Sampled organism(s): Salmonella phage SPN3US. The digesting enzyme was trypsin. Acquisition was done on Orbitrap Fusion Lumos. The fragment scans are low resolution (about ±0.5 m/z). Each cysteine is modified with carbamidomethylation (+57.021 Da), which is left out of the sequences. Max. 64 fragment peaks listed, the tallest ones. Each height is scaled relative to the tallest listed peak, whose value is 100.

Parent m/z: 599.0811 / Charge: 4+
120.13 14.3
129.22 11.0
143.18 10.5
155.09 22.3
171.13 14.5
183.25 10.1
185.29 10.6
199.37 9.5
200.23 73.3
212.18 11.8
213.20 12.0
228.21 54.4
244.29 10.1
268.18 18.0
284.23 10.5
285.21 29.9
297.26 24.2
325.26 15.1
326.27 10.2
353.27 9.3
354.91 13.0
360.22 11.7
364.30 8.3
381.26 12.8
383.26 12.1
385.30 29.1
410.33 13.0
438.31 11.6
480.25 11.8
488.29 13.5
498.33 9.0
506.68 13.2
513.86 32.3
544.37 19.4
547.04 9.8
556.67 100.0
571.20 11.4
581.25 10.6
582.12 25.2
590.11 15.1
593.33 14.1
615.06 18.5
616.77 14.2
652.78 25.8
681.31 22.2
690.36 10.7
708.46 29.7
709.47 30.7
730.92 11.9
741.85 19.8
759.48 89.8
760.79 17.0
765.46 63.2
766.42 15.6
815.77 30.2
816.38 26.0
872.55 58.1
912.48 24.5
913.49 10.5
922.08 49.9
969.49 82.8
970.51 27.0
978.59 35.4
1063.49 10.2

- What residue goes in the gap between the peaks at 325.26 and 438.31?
  The gap equals 113.05 and corresponds to leucine or isoleucine (L/I), which has a residue mass of 113.08.

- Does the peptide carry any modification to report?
  No, there is none to report.

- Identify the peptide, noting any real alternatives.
  IGPGLLVLLGVEKEDDEQKANR, probability 99%

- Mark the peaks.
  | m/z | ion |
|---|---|
| 143.18 | a2 |
| 171.13 | b2 |
| 268.18 | b3 |
| 325.26 | b4 |
| 360.22 | y3 |
| 438.31 | b5 |
| 488.29 | y4 |
| 681.31 | y11²⁺ |
| 709.47 | y19³⁺ |
| 730.92 | y12²⁺ |
| 759.48 | y13²⁺ |
| 815.77 | y14²⁺ |
| 872.55 | y15²⁺ |
| 922.08 | y16²⁺ |
| 978.59 | y17²⁺ |
| 1063.49 | y19²⁺ |